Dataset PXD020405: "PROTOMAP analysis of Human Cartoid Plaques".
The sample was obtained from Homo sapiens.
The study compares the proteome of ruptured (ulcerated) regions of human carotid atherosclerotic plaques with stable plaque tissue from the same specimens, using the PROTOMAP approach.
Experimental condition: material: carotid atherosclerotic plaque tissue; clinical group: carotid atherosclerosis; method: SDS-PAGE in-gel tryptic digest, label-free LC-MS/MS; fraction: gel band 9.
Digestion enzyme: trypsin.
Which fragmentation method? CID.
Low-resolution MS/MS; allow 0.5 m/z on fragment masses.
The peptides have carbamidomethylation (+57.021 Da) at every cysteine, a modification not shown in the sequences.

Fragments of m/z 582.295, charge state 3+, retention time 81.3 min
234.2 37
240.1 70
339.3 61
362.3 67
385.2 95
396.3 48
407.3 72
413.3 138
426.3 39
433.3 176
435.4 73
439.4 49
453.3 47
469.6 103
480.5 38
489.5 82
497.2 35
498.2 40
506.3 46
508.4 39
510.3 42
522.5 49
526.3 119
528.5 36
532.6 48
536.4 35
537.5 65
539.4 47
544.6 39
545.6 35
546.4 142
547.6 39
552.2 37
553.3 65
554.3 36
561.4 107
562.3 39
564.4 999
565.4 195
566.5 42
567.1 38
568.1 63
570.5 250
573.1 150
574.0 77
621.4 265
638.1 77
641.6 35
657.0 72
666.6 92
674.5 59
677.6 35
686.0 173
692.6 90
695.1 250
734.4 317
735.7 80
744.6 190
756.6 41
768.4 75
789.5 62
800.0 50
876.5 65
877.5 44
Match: EQVGGPSLTSDLQAQSK
Est. probability: 99%
Modifications: none
Elemental formula: C72H121N21O29
Monoisotopic mass: 1743.8639 Da
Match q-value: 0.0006
Species: Homo sapiens
Cleavage: one end was not made by the enzyme
Stretches of unproven order: E1-Q2, G5-L8, S16-K17
Matched peaks: [(234.2, "y2 +SK"), (362.3, "y3 +Q"), (433.3, "y4 +A"), (561.4, "y5 +Q"), (674.5, "y6 +L"), (789.5, "y7 +D"), (876.5, "y8 +S"), (489.5, "y9(2+) +T"), (666.6, "y13(2+)"), (695.1, "y14(2+) +G"), (744.6, "y15(2+) +V"), (768.4, "b8"), (692.6, "b14(2+)"), (686.0, "y14-H2O(2+)"), (240.1, "b2-H2O"), (396.3, "b4-H2O"), (562.3, "y5 isotope"), (877.5, "y8 isotope")]